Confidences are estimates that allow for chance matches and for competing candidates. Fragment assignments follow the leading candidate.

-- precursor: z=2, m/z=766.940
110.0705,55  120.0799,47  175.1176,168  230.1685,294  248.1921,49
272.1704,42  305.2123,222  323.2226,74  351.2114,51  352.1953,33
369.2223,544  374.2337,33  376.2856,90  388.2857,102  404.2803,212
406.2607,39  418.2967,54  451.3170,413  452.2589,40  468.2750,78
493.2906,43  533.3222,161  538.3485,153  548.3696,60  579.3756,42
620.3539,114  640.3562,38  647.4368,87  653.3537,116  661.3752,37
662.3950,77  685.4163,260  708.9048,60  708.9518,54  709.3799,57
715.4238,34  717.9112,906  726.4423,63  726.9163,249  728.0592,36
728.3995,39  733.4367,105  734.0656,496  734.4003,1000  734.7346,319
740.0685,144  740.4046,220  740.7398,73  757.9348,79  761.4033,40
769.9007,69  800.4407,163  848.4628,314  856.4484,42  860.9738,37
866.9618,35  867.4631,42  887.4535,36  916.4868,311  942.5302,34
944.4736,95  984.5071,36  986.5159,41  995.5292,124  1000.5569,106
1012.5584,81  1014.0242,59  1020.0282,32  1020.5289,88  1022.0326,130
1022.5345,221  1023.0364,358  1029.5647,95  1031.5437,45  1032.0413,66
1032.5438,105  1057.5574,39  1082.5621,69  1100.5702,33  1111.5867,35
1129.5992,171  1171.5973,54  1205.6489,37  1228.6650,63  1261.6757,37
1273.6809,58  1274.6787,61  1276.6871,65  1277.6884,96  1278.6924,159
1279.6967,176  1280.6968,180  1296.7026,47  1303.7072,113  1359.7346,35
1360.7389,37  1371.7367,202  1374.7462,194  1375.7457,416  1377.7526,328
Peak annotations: y1 451.32 | y2 538.35 | y3 685.42 | y4 800.44 | y6 1000.56 | y7 1129.60 | b1 404.28 | b2 533.32 | b3 620.35 | b4 733.44 | b5 848.46 | b6 995.53 | b7 1082.56 | y7-H2O 1111.59 | b4-H2O 715.42 | a1 376.29 | precursor-H2O++ 757.93 | imm(F) 120.08 | tag ion 305.21
Match: [+304.2071]-VESIDFSK[+304.2071]
Probability: 99%
Modified residues: a TMTpro tag on the N-terminus and a TMTpro tag on K8
Molecular formula: C57[13C]14H115N11[15N]4O21
Share of listed intensity explained: 22%
Backbone bonds with an ion: 7 of 7
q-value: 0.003
Neutral mass: 1531.865 Da
Peptide ends: one end was not made by the enzyme
Order not fixed by the main ion series: none

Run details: The proteins underwent trypsin digestion. Fragmentation type: HCD.